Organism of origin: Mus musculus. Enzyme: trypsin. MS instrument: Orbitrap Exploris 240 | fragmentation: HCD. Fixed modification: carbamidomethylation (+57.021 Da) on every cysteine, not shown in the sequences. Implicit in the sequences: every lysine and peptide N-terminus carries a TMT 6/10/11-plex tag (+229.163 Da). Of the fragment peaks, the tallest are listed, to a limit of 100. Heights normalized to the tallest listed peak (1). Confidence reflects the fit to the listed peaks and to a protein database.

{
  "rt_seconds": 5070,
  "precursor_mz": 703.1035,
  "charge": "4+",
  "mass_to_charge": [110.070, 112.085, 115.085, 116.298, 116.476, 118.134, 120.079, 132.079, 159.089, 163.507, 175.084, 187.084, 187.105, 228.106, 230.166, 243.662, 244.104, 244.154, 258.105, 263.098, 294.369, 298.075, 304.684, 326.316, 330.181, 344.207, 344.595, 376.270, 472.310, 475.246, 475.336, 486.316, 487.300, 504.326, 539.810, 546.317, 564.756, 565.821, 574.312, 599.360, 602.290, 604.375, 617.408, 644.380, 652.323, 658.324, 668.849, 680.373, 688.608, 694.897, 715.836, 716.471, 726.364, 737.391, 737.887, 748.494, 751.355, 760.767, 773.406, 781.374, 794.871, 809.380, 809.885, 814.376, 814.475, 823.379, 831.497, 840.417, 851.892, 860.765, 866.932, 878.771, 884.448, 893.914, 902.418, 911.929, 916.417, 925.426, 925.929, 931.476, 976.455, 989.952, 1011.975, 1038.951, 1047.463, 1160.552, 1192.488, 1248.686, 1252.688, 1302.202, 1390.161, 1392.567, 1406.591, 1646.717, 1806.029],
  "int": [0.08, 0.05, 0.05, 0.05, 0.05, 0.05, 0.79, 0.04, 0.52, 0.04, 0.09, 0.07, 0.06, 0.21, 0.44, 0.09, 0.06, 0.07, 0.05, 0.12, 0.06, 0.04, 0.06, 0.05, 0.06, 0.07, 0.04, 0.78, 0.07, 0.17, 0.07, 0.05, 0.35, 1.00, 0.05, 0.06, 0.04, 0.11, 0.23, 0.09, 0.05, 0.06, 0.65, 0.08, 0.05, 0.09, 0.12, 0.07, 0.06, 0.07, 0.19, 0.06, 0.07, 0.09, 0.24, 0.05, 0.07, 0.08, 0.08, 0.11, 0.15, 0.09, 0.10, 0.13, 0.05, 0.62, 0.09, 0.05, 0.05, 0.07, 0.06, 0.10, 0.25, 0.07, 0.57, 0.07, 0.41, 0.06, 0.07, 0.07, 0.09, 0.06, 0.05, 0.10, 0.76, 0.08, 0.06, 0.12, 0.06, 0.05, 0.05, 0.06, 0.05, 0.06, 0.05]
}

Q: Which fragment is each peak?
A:
112.085  imm(R-NH3)
120.079  imm(F)
159.089  imm(W)
230.166  tag ion
244.104  internal GW
244.154  y2-NH3++
258.105  internal EQ
263.098  internal FD
344.207  b1
376.270  y1
475.246  b2
486.316  y2-H2O
487.300  y2-NH3
504.326  y2
546.317  a3
574.312  b3
617.408  y3
658.324  b9++
715.836  b10++
716.471  y4
751.355  b11++
773.406  b5
794.871  b12++
814.376  b13-H2O++
814.475  y5-NH3
823.379  b13++
831.497  y5
916.417  b14++
989.952  b15++
1038.951  b16-NH3++
1047.463  b16++

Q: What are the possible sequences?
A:
1. NMVQAEQERDASGWFDVLQK, probability 0.99

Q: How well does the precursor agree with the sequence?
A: Error -15.0 ppm vs. calculated m/z 703.1140.